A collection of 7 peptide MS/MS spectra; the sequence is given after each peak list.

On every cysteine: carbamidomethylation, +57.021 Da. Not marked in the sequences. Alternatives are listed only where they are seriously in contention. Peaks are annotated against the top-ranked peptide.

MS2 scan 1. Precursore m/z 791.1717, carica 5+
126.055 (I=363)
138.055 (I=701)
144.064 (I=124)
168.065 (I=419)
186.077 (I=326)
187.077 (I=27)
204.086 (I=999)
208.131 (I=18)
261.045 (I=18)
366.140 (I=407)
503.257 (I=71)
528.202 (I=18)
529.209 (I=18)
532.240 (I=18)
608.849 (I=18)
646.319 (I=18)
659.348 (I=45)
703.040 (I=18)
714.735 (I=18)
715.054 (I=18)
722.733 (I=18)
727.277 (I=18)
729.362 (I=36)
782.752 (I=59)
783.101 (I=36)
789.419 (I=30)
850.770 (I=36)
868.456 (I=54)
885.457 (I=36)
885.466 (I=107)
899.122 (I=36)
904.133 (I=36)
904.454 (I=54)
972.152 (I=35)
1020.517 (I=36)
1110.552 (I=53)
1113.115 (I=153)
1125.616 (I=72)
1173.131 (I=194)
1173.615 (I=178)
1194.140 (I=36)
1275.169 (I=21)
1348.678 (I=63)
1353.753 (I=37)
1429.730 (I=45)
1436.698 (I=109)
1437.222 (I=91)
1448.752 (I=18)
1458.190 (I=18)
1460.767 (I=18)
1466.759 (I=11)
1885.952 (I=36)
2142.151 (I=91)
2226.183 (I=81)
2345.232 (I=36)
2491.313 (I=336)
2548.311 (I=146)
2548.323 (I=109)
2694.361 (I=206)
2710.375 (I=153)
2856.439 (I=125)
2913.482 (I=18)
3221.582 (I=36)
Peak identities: 503.257 is y5; 659.348 is y6 +R; 885.457 is y8 +PE; 1353.753 is y12; 1885.952 is y17; 789.419 is b7; 1110.552 is y10-NH3; 885.466 is b8-NH3; 1466.759 is b13-NH3; 138.055 is HexNAc fragment; 144.064 is HexNAc fragment; 168.065 is HexNAc-2H2O; 186.077 is HexNAc-H2O; 204.086 is HexNAc; 366.140 is HexHexNAc; 528.202 is Hex2HexNAc; 714.735 is Y0³⁺; 904.133 is Y3³⁺; 1173.131 is Y1²⁺; 1436.698 is Y4²⁺; 2142.151 is Y0; 2345.232 is Y1; 2491.313 is Y1+Fuc; 2548.311 is Y2; 2694.361 is Y2+Fuc; 2710.375 is Y3
Candidate: KKN[Glycan:HexNAc5Hex4Fuc1]TSTELIIEPERPSSGR - good, 90%
PTMs: an N-glycan of composition HexNAc5Hex4Fuc1 on N3
Calculated monoisotopic mass: 3950.8101 Da
Error: +3.0 ppm
Intensity explained: 70%
Backbone bonds with an ion: 5 of 18

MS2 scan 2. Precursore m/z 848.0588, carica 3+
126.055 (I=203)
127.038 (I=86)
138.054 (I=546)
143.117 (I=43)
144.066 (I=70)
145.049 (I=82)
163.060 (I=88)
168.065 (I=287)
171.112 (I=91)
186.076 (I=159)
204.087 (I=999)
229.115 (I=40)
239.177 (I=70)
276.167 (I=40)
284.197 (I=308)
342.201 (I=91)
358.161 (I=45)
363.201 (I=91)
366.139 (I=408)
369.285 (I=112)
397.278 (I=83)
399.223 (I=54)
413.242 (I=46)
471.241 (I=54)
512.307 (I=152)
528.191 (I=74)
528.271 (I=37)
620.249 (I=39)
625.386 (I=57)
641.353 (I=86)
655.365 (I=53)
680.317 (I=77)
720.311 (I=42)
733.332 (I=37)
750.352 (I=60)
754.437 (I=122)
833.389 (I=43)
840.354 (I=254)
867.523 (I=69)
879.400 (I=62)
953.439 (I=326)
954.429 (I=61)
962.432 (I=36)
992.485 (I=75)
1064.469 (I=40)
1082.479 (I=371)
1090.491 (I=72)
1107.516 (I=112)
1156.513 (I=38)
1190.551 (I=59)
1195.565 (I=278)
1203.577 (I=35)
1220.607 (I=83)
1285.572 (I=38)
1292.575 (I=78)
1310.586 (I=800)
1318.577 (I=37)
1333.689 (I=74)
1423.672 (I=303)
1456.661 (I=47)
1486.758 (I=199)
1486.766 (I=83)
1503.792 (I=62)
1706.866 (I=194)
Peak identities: 276.167 is y2 +TR; 363.201 is y3 +S; 750.352 is y6 +LCN; 879.400 is y7 +E; 992.485 is y8 +L; 1107.516 is y9 +D; 1220.607 is y10 +I; 1333.689 is y11 +L; 171.112 is b2 +VA; 284.197 is b3 +L; 397.278 is b4 +I; 512.307 is b5 +D; 625.386 is b6 +L; 754.437 is b7 +E; 867.523 is b8 +L; 620.249 is y5-NH3; 733.332 is y6-NH3; 1090.491 is y9-NH3; 1203.577 is y10-NH3; 143.117 is a2; 369.285 is a4; 138.054 is HexNAc fragment; 144.066 is HexNAc fragment; 168.065 is HexNAc-2H2O; 186.076 is HexNAc-H2O; 204.087 is HexNAc; 366.139 is HexHexNAc; 528.191 is Hex2HexNAc; 1503.792 is Y0; 1706.866 is Y1; 342.201 is int LID; 358.161 is int DLE; 413.242 is int ALID
Candidate: VALIDLELCNSTR with an N-glycan of about 1038 Da, composition not settled - good, 90%

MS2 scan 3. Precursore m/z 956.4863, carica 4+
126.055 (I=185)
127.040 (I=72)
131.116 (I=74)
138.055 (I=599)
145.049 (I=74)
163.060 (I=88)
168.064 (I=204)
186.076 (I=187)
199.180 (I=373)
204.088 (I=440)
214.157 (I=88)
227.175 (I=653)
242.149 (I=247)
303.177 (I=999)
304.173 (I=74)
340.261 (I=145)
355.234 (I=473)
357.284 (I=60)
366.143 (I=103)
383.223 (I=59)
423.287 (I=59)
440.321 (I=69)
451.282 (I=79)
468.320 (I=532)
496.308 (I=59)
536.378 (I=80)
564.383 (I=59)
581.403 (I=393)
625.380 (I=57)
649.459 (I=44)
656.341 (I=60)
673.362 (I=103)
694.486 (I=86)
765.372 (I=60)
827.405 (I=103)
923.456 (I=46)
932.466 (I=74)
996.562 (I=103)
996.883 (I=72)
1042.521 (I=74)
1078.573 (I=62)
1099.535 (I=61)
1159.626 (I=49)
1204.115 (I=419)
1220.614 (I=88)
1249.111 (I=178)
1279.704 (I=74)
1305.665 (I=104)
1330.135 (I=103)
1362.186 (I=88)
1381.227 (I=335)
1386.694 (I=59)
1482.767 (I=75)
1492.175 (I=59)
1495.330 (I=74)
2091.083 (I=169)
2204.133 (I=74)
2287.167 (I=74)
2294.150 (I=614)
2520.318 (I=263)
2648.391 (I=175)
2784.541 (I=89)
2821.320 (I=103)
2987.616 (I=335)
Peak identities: 303.177 is y2 +QR; 673.362 is y5 +VRD; 1078.573 is y8 +YLE; 827.405 is y13²⁺; 2091.083 is y17; 2204.133 is y18 +L; 1279.704 is y21²⁺ +LQI; 227.175 is b2 +II; 340.261 is b3 +L; 468.320 is b4 +Q; 581.403 is b5 +I; 694.486 is b6 +L; 656.341 is y5-NH3; 932.466 is y15-NH3²⁺; 564.383 is b5-NH3; 199.180 is a2; 440.321 is a4; 138.055 is HexNAc fragment; 168.064 is HexNAc-2H2O; 186.076 is HexNAc-H2O; 204.088 is HexNAc; 366.143 is HexHexNAc; 996.562 is Y1³⁺; 2784.541 is Y0; 2987.616 is Y1; 214.157 is int LQ-CO; 242.149 is int LQ; 355.234 is int ILQ
Candidate: IILQILPLNLTCGKEYLEVRDQR plus an N-glycan near 1038 Da; its composition is open - good, 90%

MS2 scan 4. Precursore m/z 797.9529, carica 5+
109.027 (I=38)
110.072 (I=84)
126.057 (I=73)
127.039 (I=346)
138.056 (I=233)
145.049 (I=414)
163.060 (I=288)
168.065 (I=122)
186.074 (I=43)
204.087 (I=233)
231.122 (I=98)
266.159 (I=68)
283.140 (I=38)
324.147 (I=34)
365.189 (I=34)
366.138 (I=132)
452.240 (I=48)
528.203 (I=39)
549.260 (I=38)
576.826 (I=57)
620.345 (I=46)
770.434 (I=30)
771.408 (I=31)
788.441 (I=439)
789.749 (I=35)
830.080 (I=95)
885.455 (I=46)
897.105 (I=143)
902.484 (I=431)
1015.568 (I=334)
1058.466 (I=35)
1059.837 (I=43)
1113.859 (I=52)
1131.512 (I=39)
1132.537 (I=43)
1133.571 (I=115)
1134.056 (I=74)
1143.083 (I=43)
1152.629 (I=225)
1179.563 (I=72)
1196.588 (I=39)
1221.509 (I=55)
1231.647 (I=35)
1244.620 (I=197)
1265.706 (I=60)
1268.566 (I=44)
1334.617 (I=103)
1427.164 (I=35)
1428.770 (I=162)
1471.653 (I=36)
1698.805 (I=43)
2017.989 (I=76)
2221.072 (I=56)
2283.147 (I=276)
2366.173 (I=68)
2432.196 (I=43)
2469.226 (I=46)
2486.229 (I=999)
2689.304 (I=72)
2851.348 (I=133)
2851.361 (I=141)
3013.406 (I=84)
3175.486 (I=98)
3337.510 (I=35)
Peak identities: 620.345 is y5; 788.441 is y7 +PA; 902.484 is y8 +N; 1015.568 is y9 +L; 1152.629 is y10 +H; 576.826 is y10²⁺; 1265.706 is y11 +L; 1428.770 is y12 +Y; 2017.989 is y17; 266.159 is b2 +KH; 452.240 is b3 +W; 1131.512 is b9; 1268.566 is b10 +H; 771.408 is y7-NH3; 885.455 is y8-NH3; 549.260 is b4-NH3; 138.056 is HexNAc fragment; 168.065 is HexNAc-2H2O; 186.074 is HexNAc-H2O; 204.087 is HexNAc; 366.138 is HexHexNAc; 897.105 is Y2³⁺; 2283.147 is Y0; 2486.229 is Y1; 2689.304 is Y2; 2851.348 is Y3; 3013.406 is Y4; 3175.486 is Y5; 283.140 is int NPA; 324.147 is int HW; 110.072 is imm(H)
Candidate: KHWN[Glycan:HexNAc2Hex8]SSDYLHLNPANFAIR - good, 90%
PTMs: an N-glycan of composition HexNAc2Hex8 on N4
Calculated monoisotopic mass: 3984.7158 Da
Error: +3.1 ppm
Intensity explained: 63%
Backbone bonds with an ion: 9 of 18
Source protein: Hyaluronidase (SPAM1, A0A8D0XRK2)

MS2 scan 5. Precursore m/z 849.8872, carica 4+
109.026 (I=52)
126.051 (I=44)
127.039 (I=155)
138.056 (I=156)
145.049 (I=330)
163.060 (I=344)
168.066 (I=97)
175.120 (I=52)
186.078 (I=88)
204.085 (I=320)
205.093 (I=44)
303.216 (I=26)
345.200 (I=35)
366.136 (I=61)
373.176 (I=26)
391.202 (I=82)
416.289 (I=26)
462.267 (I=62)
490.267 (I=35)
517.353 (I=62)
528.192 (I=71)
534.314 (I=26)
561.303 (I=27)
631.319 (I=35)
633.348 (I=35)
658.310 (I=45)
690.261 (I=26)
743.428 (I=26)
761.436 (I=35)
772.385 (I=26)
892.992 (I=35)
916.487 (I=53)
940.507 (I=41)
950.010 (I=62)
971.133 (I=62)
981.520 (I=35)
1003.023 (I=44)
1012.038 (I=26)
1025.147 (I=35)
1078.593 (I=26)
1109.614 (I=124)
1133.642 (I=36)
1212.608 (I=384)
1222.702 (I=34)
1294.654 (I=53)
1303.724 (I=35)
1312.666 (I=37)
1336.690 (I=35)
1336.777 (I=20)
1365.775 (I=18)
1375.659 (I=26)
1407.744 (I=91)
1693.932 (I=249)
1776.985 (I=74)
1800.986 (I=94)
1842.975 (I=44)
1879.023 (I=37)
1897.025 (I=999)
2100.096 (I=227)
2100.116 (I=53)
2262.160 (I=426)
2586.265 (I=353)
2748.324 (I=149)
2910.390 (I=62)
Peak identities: 175.120 is y1 +R; 303.216 is y2 +K; 517.353 is y4 +TL; 1133.642 is y9; 1303.724 is y11 +VA; 391.202 is b3 +KFD; 490.267 is b4 +V; 561.303 is b5 +A; 916.487 is b8 +NIQ; 761.436 is y6-NH3; 658.310 is b6-NH3; 631.319 is b11-NH3²⁺; 138.056 is HexNAc fragment; 168.066 is HexNAc-2H2O; 186.078 is HexNAc-H2O; 204.085 is HexNAc; 366.136 is HexHexNAc; 528.192 is Hex2HexNAc; 1212.608 is Y4²⁺; 1693.932 is Y0; 1897.025 is Y1; 2100.096 is Y2; 2262.160 is Y3; 2586.265 is Y5
Candidate: KFDVANIQN[Glycan:HexNAc2Hex8]FTLKR - good, 90%
PTMs: an N-glycan of composition HexNAc2Hex8 on N9
Calculated monoisotopic mass: 3395.5125 Da
Error: +2.1 ppm
Intensity explained: 61%
Backbone bonds with an ion: 7 of 13

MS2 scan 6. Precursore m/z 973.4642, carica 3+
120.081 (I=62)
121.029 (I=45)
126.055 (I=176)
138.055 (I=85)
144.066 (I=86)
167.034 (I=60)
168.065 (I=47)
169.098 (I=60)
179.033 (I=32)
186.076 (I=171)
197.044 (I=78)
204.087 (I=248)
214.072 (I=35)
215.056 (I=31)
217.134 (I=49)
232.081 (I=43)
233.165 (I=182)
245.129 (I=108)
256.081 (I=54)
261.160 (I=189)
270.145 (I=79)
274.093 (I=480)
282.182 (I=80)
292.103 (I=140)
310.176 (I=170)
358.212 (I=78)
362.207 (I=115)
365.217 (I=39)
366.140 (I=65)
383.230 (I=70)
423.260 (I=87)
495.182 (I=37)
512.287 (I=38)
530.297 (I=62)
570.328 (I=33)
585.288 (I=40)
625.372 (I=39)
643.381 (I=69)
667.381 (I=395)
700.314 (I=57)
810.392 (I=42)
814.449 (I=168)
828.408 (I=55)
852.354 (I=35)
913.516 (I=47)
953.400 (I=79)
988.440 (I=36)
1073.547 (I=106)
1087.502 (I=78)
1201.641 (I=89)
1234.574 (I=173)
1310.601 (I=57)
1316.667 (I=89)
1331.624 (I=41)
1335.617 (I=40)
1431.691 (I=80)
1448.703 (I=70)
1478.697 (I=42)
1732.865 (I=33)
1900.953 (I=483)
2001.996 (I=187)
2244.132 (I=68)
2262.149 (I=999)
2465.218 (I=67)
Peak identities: 310.176 is y2 +YK; 423.260 is y3 +I; 570.328 is y4 +F; 667.381 is y5 +P; 814.449 is y6 +F; 913.516 is y7 +V; 1073.547 is y8 +C; 1201.641 is y9 +K; 1316.667 is y10 +D; 1431.691 is y11 +D; 810.392 is y13²⁺ +TS; 1732.865 is y14 +I; 1900.953 is y16 +PA; 2001.996 is y17 +T; 261.160 is b2 +FL; 362.207 is b3 +T; 530.297 is b5 +PA; 643.381 is b6 +I; 1448.703 is b13; 512.287 is b5-H2O; 625.372 is b6-H2O; 1331.624 is b12-H2O; 233.165 is a2; 138.055 is HexNAc fragment; 144.066 is HexNAc fragment; 168.065 is HexNAc-2H2O; 186.076 is HexNAc-H2O; 204.087 is HexNAc; 274.093 is NeuAc-H2O; 292.103 is NeuAc; 366.140 is HexHexNAc; 2262.149 is Y0; 2465.218 is Y1; 169.098 is int PA; 217.134 is int FP-CO; 245.129 is int FP; 270.145 is int TPA; 282.182 is int PAI; 358.212 is int PFI; 383.230 is int LTPA; 585.288 is int PAITSD; 120.081 is imm(F)
Candidate: FLTPAITSDDKCVFPFIYK with O-linked sugar of composition HexNAc1Hex1NeuAc1 (+656.228 Da) (unlocalised) - good, 90%

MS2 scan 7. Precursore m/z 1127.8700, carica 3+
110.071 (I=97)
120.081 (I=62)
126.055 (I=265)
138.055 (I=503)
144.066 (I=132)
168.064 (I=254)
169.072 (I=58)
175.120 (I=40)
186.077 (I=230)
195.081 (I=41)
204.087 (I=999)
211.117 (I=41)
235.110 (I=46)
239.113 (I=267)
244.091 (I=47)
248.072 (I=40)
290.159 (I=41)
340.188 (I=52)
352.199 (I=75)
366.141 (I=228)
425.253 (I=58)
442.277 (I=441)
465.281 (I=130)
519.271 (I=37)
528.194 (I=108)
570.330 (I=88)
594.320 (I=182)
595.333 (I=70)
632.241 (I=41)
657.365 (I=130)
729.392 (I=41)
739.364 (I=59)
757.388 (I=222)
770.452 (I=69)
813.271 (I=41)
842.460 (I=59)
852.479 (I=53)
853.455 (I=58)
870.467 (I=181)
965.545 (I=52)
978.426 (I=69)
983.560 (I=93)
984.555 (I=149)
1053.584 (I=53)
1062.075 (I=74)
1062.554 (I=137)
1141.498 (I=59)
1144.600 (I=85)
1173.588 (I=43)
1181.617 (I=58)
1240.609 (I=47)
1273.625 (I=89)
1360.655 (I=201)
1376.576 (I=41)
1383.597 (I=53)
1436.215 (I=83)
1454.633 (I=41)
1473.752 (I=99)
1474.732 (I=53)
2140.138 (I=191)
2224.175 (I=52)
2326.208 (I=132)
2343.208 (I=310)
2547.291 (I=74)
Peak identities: 175.120 is y1 +R; 442.277 is y4 +PAV; 570.330 is y5 +Q; 657.365 is y6 +S; 770.452 is y7 +L; 239.113 is b2 +HT; 352.199 is b3 +L; 465.281 is b4 +L; 594.320 is b5 +E; 757.388 is b6 +Y; 870.467 is b7 +L; 983.560 is b8 +L; 425.253 is y4-NH3; 739.364 is b6-H2O; 965.545 is b8-H2O; 1181.617 is b10-H2O; 211.117 is a2; 729.392 is a6; 138.055 is HexNAc fragment; 144.066 is HexNAc fragment; 168.064 is HexNAc-2H2O; 186.077 is HexNAc-H2O; 204.087 is HexNAc; 366.141 is HexHexNAc; 528.194 is Hex2HexNAc; 2140.138 is Y0; 2343.208 is Y1; 110.071 is imm(H)
Candidate: HTLLEYLLSEGNLSQPAVR with an N-glycan of about 1241 Da, composition not settled - good, 90%

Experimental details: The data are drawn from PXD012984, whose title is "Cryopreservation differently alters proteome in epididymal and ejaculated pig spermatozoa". Species: Sus scrofa domesticus. Experimental condition: material: spermatozoa. The digesting enzyme was trypsin. The spectra were recorded on TripleTOF 5600.